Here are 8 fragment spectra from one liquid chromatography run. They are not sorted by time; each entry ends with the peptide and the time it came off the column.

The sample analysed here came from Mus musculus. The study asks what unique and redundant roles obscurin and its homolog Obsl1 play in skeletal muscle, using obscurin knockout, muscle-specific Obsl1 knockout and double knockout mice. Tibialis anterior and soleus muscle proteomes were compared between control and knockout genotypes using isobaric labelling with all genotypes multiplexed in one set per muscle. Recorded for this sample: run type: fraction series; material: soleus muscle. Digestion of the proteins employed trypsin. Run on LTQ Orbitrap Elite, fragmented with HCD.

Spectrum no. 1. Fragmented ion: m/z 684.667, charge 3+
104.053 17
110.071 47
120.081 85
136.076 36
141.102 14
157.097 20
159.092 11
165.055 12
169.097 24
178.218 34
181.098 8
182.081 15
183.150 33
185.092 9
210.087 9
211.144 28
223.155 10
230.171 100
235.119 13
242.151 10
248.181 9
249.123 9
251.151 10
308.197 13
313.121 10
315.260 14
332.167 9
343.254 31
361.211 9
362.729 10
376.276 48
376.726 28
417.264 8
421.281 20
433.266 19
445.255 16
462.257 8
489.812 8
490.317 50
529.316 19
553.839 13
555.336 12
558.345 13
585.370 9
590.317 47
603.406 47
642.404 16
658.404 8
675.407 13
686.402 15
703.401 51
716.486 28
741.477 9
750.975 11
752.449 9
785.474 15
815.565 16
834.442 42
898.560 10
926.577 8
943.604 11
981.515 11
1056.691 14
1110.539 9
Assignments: 182.081 [y1 +Y] | 313.121 [y2 +M] | 361.211 [b1 +[TMT6plex]-M] | 462.257 [b2 +T] | 590.317 [b3 +Q] | 703.401 [b4 +I] | 834.442 [b5 +M] | 981.515 [b6 +F] | 1110.539 [b7 +E] | 675.407 [a4] | 104.053 [M immonium] | 120.081 [F immonium] | 136.076 [Y immonium] | 230.171 [tag ion]
Proposed peptide: [TMT6plex]-MTQIMFETFNVPAMY, 0.99
Retention time: 81.9 min

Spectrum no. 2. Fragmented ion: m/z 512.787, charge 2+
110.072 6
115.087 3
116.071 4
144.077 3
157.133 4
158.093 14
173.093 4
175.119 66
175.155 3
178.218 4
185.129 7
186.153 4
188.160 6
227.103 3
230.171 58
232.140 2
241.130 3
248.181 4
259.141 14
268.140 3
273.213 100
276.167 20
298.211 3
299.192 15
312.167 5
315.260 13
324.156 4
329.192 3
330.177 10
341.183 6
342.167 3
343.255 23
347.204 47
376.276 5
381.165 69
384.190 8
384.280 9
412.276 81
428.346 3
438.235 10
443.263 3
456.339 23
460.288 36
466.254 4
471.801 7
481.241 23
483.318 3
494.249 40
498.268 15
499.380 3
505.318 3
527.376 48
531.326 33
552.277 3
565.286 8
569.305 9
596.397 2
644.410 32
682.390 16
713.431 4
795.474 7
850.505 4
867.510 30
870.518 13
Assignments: 175.119 [y1 +R] | 276.167 [y2 +T] | 347.204 [y3 +A] | 460.288 [y4 +L] | 531.326 [y5 +A] | 644.410 [y6 +L] | 381.165 [b1 +[TMT6plex]-C[Trioxidation]] | 494.249 [b2 +L] | 565.286 [b3 +A] | 158.093 [y1-NH3] | 259.141 [y2-NH3] | 329.192 [y3-H2O] | 330.177 [y3-NH3] | 443.263 [y4-NH3] | 466.254 [a2] | 298.211 [internal LAL] | 230.171 [tag ion]
Proposed peptide: [TMT6plex]-C[Trioxidation]LALATR, 0.90
Retention time: 31.7 min

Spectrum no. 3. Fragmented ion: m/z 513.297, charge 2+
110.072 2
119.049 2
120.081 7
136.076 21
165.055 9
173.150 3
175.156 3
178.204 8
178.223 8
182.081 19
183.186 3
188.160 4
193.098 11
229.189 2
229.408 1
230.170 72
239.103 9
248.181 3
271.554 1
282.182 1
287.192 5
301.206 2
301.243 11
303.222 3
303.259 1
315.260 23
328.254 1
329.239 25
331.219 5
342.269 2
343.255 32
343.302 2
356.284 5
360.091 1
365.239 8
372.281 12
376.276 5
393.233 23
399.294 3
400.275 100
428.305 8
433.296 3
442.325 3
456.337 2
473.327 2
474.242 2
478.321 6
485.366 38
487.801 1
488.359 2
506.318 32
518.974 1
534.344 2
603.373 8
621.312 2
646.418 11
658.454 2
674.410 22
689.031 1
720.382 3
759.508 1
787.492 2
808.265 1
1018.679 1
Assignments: 182.081 [y1 +Y] | 239.103 [y2 +G] | 393.233 [b1 +[TMT6plex]-Y] | 506.318 [b2 +L] | 603.373 [b3 +P] | 674.410 [b4 +A] | 787.492 [b5 +L] | 365.239 [a1] | 478.321 [a2] | 646.418 [a4] | 282.182 [internal LPA] | 136.076 [Y immonium] | 230.170 [tag ion]
Proposed peptide: [TMT6plex]-YLPALGY, 0.98
Retention time: 60.8 min

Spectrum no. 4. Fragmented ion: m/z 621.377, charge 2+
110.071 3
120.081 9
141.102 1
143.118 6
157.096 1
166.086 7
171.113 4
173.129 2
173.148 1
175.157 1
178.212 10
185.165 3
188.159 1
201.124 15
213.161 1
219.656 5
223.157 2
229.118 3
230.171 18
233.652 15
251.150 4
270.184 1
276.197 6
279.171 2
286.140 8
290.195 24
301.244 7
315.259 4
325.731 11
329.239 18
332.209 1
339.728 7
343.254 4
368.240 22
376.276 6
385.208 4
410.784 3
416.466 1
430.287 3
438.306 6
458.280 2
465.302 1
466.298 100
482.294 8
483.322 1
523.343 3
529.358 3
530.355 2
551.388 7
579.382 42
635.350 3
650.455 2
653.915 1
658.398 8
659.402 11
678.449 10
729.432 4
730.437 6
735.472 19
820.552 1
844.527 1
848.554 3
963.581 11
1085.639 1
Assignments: 166.086 [y1 +F] | 279.171 [y2 +I] | 329.239 [b1 +[TMT6plex]-V] | 466.298 [b2 +H] | 579.382 [b3 +L] | 678.449 [b4 +V] | 339.728 [b4(2+)] | 735.472 [b5 +G] | 368.240 [b5(2+)] | 848.554 [b6 +I] | 963.581 [b7 +D] | 482.294 [b7(2+)] | 301.244 [a1] | 438.306 [a2] | 551.388 [a3] | 650.455 [a4] | 143.118 [internal GI-CO] | 157.096 [internal VG] | 171.113 [internal GI] | 185.165 [internal LV-CO] | 201.124 [internal ID-CO] | 213.161 [internal LV] | 223.157 [internal HL-CO] | 229.118 [internal ID] | 251.150 [internal HL] | 270.184 [internal LVG] | 286.140 [internal GID] | 385.208 [internal VGID] | 110.071 [H immonium] | 120.081 [F immonium] | 230.171 [tag ion]
Proposed peptide: [TMT6plex]-VHLVGIDIF, 0.99
Retention time: 77.8 min

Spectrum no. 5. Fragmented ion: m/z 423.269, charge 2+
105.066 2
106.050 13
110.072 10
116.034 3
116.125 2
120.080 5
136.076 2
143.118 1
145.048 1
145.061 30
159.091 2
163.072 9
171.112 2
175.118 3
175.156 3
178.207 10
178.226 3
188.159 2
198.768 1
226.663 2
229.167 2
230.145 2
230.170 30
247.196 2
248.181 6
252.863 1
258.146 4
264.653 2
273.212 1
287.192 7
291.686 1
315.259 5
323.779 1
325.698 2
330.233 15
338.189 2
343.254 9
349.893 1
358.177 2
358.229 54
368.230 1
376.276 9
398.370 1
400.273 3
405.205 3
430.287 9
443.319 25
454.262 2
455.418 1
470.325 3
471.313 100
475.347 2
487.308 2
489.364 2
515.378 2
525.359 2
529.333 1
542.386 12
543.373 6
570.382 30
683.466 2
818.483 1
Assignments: 106.050 [y1 +S] | 163.072 [y2 +G] | 287.192 [b1 +[TMT6plex]-G] | 358.229 [b2 +A] | 471.313 [b3 +L] | 570.382 [b4 +V] | 683.466 [b5 +L] | 145.061 [y2-H2O] | 258.146 [y3-H2O] | 330.233 [a2] | 443.319 [a3] | 542.386 [a4] | 143.118 [internal LG-CO] | 171.112 [internal LG] | 230.170 [tag ion]
Proposed peptide: [TMT6plex]-GALVLGS, 0.98
Retention time: 37.6 min

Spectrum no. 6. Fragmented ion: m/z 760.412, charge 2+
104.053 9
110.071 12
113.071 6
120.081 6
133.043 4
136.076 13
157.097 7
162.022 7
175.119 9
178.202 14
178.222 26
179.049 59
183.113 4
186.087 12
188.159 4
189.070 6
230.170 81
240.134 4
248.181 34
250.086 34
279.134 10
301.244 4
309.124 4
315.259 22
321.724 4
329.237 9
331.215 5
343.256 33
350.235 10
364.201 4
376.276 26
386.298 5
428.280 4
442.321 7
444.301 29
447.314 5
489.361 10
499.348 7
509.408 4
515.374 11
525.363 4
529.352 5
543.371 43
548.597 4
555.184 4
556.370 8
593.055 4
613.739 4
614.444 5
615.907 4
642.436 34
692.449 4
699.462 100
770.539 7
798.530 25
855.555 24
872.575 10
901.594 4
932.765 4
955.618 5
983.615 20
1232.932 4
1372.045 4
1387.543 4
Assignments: 179.049 [y1 +C[Carbamidomethyl]] | 250.086 [y2 +A] | 343.256 [b1 +[TMT6plex]-I] | 444.301 [b2 +T] | 543.371 [b3 +V] | 642.436 [b4 +V] | 699.462 [b5 +G] | 798.530 [b6 +V] | 855.555 [b7 +G] | 983.615 [b8 +Q] | 525.363 [b3-H2O] | 315.259 [a1] | 515.374 [a3] | 614.444 [a4] | 770.539 [a6] | 955.618 [a8] | 157.097 [internal VG] | 186.087 [internal GQ] | 189.070 [internal GM] | 104.053 [M immonium] | 133.043 [C(cam) immonium] | 230.170 [tag ion]
Proposed peptide: [TMT6plex]-ITVVGVGQVGMAC[Carbamidomethyl], 0.99
Retention time: 58.6 min

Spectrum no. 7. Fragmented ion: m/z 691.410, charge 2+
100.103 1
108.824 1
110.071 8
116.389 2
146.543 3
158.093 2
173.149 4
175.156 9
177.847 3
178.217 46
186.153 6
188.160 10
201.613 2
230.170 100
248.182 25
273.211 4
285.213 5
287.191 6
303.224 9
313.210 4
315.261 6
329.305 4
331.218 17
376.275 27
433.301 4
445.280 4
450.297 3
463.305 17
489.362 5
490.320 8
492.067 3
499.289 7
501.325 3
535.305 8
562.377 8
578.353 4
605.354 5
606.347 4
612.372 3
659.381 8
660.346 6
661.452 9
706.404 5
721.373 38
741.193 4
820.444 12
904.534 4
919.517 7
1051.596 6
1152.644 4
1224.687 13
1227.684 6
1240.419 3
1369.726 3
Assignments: 376.275 [y1 +K[TMT6plex]] | 463.305 [y2 +S] | 562.377 [y3 +V] | 661.452 [y4 +V] | 904.534 [y7 +GAD] | 1051.596 [y8 +F] | 331.218 [b1 +[TMT6plex]-T] | 535.305 [b3 +FG] | 606.347 [b4 +A] | 721.373 [b5 +D] | 820.444 [b6 +V] | 919.517 [b7 +V] | 303.224 [a1] | 450.297 [a2] | 578.353 [a4] | 230.170 [tag ion]
Proposed peptide: [TMT6plex]-TFGADVVSK[TMT6plex], 0.99
Retention time: 37.8 min

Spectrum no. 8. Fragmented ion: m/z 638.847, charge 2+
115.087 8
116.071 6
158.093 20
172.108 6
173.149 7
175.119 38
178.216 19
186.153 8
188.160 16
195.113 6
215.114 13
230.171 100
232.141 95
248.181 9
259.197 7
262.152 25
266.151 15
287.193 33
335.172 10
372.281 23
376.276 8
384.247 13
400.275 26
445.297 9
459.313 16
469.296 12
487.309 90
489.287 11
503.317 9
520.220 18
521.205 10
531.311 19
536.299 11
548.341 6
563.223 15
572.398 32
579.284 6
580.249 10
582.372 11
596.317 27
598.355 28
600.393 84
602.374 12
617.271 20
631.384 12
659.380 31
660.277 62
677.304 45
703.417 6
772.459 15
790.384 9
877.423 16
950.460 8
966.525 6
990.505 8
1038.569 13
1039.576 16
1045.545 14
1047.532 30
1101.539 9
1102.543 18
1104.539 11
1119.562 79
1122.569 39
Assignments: 175.119 [y1 +R] | 232.141 [y2 +G] | 950.460 [y9] | 384.247 [b2 +[TMT6plex]-PG] | 531.311 [b3 +F] | 659.380 [b4 +Q] | 772.459 [b5 +L] | 1045.545 [b8 +ASD] | 158.093 [y1-NH3] | 215.114 [y2-NH3] | 503.317 [a3] | 230.171 [tag ion]
Proposed peptide: [TMT6plex]-PGFQLASDGR, 0.99
Retention time: 33.5 min